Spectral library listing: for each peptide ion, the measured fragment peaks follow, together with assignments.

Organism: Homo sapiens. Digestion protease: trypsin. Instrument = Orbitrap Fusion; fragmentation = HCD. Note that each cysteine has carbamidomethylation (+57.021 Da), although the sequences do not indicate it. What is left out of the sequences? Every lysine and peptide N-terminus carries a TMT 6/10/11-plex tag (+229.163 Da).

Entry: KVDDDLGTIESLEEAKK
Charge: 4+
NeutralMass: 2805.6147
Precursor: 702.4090
# Ion m/z	Intensity %	Annotation
120.080	15
136.075	21
173.149	10
175.119	15
175.157	10
226.260	15
230.170	100	tag ion
244.130	12
248.180	19
343.254	9
355.159	14
369.224	12
376.275	53	y(1)
377.283	10
401.264	37	b(3)^2
402.788	17	y(3)^2
424.182	9
450.272	10
458.777	39	b(4)^2
467.308	17	y(4)^2
473.328	18
480.302	10
489.362	17
516.290	93	b(5)^2
531.830	16	y(5)^2
572.831	19	b(6)^2
601.342	30	b(7)^2
629.861	13
631.888	24	y(7)^2
637.869	13
642.861	27	b(8)-18^2
651.380	11
651.866	36	b(8)^2
687.377	11
688.346	9
696.410	22	y(8)^2
697.912	16	parent-18^4
698.159	16	parent-17^4
699.399	11	b(9)-18^2
705.444	11
708.408	13	b(9)^2
735.379	9
749.425	9
752.947	12	y(9)^2
772.930	22	b(10)^2
776.488	21
800.442	9
801.425	11
802.478	9
803.474	9	y(10)^2
807.437	19	b(11)-18^2
816.437	10
831.987	13	y(11)^2
883.840	27
888.528	15	y(12)^2
899.537	9
905.513	10
914.518	11
1002.534	13
1031.580	13	b(5)
1245.731	23	y(7)-17
1246.719	27
1248.736	21
1262.770	9	y(7)
END
Match probability: 0.99

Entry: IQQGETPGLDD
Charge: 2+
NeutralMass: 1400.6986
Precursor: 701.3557
# Ion m/z	Intensity %	Annotation
134.044	9	y(1)
143.118	9	int. GL-28
155.081	95	int. PG
171.112	7	int. GL
175.119	5
187.069	5
199.108	6	int. TP
201.124	4	int. LD-28
214.034	6
226.263	20
227.064	4
229.118	11	int. LD
230.170	46	tag ion
231.062	8	y(2)-18
240.099	4
240.171	16
248.181	8
248.285	4
249.072	30	y(2)
250.078	4
256.128	6	int. TPG
268.166	35	int. PGL
270.108	7
286.139	8	int. GLD
315.259	18	a(1)
328.697	5
343.253	34	b(1)
345.193	4
352.123	4
376.273	6
383.191	48	int. PGLD
442.311	5
443.749	4
469.269	13
471.312	41	b(2)
498.223	5	y(5)-18
502.785	4
516.230	41	y(5)
545.324	5
571.378	7	a(3)
573.334	4
599.369	28	b(3)
656.392	37	b(4)
673.397	4
757.442	38	a(5)
784.435	5
785.435	100	b(5)
840.475	5
842.457	25
843.477	8
858.485	34	a(6)
868.465	12	b(6)-18
886.483	53	b(6)
891.324	4
1012.572	7
1022.541	4	b(8)-18
1040.559	22	b(8)
1041.542	6
END
Match probability: 0.99